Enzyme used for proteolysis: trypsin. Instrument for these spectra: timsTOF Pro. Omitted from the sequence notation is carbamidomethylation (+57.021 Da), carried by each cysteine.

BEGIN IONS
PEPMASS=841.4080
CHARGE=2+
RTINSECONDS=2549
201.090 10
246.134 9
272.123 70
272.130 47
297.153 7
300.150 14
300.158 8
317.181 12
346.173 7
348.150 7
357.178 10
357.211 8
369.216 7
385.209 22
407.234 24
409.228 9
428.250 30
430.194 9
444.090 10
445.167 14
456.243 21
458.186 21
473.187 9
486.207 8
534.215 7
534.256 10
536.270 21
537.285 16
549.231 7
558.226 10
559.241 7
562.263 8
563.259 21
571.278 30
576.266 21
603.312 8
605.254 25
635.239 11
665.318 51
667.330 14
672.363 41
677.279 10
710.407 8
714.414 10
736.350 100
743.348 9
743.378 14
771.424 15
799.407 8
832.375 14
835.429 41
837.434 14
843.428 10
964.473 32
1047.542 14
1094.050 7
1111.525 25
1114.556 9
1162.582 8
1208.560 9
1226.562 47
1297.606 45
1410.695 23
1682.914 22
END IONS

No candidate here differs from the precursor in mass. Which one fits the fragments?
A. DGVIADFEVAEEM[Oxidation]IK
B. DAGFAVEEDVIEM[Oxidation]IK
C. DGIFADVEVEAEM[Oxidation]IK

Select A (DGVIADFEVAEEM[Oxidation]IK). Per candidate, the matched b and y ions number 14 for A, 2 for B and 5 for C.

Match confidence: confident, 99%
Peak labels:
- b3, 272.123
- int IAD, 300.158
- a4, 357.211
- b4, 385.209
- y3, 407.234
- a5, 428.250
- b5, 456.243
- y4, 536.270
- b6, 571.278
- y5, 665.318
- y6, 736.350
- y7-CH4SO, 771.424
- y7, 835.429
- y8, 964.473
- y9-CH4SO, 1047.542
- y9, 1111.525
- y10-H2O, 1208.560
- y10, 1226.562
- y11, 1297.606
- y12, 1410.695